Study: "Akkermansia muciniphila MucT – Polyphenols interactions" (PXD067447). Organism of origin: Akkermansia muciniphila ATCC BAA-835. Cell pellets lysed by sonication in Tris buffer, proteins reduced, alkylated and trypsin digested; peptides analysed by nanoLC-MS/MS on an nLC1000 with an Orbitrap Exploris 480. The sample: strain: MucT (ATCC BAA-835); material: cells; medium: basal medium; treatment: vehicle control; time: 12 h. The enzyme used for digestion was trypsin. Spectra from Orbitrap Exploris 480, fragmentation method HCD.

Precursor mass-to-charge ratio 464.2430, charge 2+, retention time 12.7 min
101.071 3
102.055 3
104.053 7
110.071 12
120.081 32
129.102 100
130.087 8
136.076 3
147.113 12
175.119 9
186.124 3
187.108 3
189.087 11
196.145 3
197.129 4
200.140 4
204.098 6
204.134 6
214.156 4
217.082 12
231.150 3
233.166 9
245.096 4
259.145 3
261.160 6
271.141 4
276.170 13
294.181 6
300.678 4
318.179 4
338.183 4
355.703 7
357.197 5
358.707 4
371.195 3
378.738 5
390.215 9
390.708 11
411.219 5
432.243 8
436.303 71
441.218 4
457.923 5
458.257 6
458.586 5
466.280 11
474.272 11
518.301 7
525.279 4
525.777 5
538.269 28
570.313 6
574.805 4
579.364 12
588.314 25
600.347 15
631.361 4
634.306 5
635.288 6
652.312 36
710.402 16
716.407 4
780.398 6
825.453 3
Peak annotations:
| m/z | ion |
|---|---|
| 104.053 | Imm-M |
| 120.081 | Imm-F |
| 129.102 | y1-H2O |
| 130.087 | y1-NH3 |
| 147.113 | y1 |
| 259.145 | b2-NH3 |
| 276.170 | b2 |
| 294.181 | y2 |
| 358.707 | y6-CH4SO^2 |
| 390.215 | b3 |
| 390.708 | y6^2 |
| 432.243 | prec-CH4SO^2 |
| 441.218 | y3 |
| 474.272 | y4-CH4SO |
| 538.269 | y4 |
| 588.314 | y5-CH4SO |
| 634.306 | b5 |
| 635.288 | y5-NH3 |
| 652.312 | y5 |
| 716.407 | y6-CH4SO |
Candidate sequences:
1. FKNPM[Oxidation]FK (high)
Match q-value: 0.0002 | Protein's organism: Akkermansia muciniphila | Precursor neutral mass: 926.471 Da